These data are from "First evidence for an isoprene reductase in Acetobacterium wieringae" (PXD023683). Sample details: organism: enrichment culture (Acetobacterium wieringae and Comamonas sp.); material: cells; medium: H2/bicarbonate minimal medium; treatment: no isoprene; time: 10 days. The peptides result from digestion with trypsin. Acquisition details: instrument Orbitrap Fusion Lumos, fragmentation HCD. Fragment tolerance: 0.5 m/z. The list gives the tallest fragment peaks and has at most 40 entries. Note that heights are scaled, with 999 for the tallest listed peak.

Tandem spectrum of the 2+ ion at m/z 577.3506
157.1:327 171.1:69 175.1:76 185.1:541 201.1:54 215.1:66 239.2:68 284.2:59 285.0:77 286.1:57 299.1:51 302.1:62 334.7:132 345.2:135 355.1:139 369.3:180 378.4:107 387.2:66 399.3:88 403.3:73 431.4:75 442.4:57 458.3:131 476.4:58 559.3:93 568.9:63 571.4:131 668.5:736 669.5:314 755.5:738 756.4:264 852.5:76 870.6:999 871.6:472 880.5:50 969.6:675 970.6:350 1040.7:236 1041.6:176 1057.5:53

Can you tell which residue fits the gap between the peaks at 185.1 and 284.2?
Gap 99.1: valine (V), residue mass 99.1.

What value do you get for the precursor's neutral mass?
It comes to 1152.687 Da, via (m/z − 1.00728) × 2.

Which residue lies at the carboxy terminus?
Arginine [R].

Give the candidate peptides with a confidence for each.
- LAVDSPIIAVR 99%

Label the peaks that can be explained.
175.1: y1, 345.2: y3, 458.3: y4, 571.4: y5, 668.5: y6, 334.7: y6²⁺, 755.5: y7, 378.4: y7²⁺, 870.6: y8, 969.6: y9, 1040.7: y10, 185.1: b2, 284.2: b3, 399.3: b4, 880.5: b9, 369.3: y7-H2O²⁺, 476.4: y9-H2O²⁺, 157.1: a2 or y1-H2O, 669.5: y6 13C, 756.4: y7 13C, 871.6: y8 13C, 970.6: y9 13C, 1041.6: y10 13C